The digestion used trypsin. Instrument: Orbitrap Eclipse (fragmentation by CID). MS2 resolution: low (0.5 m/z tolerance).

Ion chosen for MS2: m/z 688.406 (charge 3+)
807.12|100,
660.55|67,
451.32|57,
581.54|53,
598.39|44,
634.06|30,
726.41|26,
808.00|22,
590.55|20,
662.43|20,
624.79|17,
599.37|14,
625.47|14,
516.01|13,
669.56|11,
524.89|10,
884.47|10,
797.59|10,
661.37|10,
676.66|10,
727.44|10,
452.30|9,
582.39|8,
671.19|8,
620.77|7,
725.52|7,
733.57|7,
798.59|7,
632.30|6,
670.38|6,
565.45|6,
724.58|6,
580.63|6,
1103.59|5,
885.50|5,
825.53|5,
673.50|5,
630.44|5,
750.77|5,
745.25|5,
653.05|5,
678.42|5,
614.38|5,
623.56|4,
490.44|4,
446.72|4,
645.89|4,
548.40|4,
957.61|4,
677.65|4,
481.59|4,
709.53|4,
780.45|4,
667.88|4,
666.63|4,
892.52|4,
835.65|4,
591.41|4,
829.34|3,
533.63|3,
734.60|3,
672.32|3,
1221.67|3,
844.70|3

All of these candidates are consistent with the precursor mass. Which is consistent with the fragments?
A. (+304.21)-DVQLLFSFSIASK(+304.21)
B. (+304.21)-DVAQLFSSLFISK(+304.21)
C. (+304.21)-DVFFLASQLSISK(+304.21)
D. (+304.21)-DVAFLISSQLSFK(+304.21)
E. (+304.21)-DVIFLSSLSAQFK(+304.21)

Choice E ((+304.21)-DVIFLSSLSAQFK(+304.21)).

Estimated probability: 0.99
Fragment annotation:
451.32,y_1+
452.30,y_1+ 13C
524.89,b_7-H2O++
581.54,b_8-H2O++
590.55,b_8++
598.39,y_2+
599.37,y_2+ 13C
614.38,b_3-H2O+
624.79,b_9-H2O++
632.30,b_3+
634.06,b_9++ or y_9-H2O++
660.55,b_10-H2O++
669.56,b_10++
726.41,y_3+
727.44,y_3+ 13C
780.45,y_4-NH3+
797.59,y_4+
798.59,y_4+ 13C
807.12,b_12++
884.47,y_5+
885.50,y_5+ 13C
892.52,b_5+